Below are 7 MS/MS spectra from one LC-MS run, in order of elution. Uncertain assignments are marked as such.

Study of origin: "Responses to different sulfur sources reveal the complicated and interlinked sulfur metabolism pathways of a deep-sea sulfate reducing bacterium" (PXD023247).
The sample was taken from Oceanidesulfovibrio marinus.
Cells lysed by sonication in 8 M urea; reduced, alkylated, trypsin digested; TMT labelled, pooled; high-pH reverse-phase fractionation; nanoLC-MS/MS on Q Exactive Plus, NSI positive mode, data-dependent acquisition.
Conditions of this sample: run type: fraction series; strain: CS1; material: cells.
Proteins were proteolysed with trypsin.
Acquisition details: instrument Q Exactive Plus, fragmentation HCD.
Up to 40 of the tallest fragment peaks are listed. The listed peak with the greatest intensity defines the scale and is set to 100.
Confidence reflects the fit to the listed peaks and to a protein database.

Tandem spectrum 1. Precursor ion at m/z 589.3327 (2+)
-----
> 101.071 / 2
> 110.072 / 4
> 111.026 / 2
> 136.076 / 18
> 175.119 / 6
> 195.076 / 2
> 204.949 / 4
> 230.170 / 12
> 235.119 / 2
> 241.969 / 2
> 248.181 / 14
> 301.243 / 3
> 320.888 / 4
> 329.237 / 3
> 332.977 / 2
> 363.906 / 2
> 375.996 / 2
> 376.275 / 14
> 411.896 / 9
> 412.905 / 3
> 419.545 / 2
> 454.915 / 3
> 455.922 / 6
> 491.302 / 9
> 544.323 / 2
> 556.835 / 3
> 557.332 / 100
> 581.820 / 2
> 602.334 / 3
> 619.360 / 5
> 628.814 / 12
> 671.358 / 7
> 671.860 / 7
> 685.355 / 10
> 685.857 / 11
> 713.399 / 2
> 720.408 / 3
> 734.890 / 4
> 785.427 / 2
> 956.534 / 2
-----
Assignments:
175.119 → y1
230.170 → tag ion
301.243 → a1
329.237 → b1
544.323 → b4
557.332 → precursor-CH4SO^2+
785.427 → y9-CH4SO
Interpretation: (tmt)-VGASM(ox)AALGR, tentative, 55%

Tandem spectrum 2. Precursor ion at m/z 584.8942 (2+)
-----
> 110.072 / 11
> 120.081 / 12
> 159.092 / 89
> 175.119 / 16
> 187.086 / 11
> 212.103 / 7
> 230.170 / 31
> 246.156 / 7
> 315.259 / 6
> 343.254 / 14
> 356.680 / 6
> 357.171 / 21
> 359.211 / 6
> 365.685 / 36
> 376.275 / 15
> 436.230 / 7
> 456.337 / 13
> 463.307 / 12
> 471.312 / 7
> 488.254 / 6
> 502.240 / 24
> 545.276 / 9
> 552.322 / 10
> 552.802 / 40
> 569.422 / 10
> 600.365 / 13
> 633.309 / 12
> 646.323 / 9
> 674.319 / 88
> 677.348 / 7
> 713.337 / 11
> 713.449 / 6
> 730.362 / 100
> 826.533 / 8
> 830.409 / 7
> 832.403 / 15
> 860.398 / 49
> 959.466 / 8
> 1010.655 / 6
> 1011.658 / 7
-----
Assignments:
175.119 → y1
230.170 → tag ion
315.259 → a1
343.254 → b1
456.337 → b2
569.422 → b3
600.365 → y5
713.449 → y6
826.533 → y7
Interpretation: (tmt)-LLIATPRR, speculative, 30%

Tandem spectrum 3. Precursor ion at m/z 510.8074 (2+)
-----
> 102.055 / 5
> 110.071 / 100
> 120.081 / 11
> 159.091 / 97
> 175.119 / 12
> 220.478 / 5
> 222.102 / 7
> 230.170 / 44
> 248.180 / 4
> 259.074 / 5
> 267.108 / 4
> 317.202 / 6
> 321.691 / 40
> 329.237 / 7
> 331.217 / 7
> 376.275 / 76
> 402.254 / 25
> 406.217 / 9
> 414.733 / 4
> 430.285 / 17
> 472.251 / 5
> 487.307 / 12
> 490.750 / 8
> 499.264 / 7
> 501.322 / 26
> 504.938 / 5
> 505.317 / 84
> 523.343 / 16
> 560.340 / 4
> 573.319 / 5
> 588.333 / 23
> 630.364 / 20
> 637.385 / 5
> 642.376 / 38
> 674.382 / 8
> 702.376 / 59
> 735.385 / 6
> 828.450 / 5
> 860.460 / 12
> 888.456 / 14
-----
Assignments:
175.119 → y1
230.170 → tag ion
Interpretation: (tmt)-MTVTLAR, speculative, 25% / (tmt)-SLIM(ox)GVR, speculative, 5%
Another sequence also explains some of the peaks.
Likely co-fragmented peptide: (tmt)-TAWNWHEK(tmt) [z=3] - y1 376.275, b2 402.254, y2 505.317, b3 588.333, y3 642.376, b4 702.376, b5 888.456

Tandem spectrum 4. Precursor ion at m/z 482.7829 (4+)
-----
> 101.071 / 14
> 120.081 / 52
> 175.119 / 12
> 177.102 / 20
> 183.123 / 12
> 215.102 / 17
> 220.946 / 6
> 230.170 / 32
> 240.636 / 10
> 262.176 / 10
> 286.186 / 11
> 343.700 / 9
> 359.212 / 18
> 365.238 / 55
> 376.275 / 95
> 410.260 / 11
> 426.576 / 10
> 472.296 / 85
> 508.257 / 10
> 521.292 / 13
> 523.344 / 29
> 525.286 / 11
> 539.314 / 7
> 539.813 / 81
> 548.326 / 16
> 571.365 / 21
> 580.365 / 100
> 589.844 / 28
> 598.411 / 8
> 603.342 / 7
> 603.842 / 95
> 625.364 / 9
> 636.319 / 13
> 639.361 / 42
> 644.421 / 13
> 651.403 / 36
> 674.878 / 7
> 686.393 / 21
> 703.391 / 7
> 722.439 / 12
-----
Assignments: -
Interpretation: unassigned

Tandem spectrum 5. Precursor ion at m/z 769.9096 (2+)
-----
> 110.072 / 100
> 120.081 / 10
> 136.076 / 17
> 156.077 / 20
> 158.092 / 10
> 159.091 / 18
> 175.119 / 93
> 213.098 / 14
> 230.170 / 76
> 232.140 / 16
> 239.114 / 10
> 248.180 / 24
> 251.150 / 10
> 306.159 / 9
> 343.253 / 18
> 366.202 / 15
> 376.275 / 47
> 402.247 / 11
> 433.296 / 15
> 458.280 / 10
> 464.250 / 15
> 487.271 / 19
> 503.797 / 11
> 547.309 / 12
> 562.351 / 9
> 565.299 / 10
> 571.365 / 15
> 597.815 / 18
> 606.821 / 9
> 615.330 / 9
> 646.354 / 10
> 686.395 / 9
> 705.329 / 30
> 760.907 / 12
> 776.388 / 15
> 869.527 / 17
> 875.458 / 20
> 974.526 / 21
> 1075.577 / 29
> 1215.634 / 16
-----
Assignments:
136.076 → imm Y
158.092 → y1-NH3
175.119 → y1
230.170 → tag ion
343.253 → b1
458.280 → b2
571.365 → b3
760.907 → precursor-H2O^2+
Interpretation: (tmt)-IDIELVEYC(cam)R, tentative, 50%

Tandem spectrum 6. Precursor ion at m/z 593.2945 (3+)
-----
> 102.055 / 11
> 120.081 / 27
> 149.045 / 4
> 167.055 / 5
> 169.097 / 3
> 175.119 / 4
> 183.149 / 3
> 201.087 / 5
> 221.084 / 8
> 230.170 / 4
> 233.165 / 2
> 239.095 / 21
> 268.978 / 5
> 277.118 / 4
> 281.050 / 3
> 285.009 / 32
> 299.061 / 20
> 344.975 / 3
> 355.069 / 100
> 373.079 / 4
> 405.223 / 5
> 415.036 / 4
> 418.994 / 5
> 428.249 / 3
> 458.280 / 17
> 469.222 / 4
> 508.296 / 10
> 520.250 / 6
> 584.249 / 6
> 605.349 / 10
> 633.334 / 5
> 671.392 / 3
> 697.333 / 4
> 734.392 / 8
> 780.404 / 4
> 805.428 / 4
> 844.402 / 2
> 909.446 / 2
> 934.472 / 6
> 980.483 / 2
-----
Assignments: -
Interpretation: none found

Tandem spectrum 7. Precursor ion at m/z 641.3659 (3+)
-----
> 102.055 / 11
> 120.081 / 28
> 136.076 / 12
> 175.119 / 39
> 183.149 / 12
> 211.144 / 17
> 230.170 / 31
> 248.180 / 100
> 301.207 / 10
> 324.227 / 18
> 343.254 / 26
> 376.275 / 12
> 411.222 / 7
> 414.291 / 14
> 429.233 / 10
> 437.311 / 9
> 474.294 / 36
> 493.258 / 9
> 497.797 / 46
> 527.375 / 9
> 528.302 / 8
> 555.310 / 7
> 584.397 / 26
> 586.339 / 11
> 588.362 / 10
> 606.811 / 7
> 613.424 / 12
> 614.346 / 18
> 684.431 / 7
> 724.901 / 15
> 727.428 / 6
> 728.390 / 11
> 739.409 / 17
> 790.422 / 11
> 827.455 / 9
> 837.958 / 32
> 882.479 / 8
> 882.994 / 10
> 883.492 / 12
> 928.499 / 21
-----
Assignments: -
Interpretation: no reliable match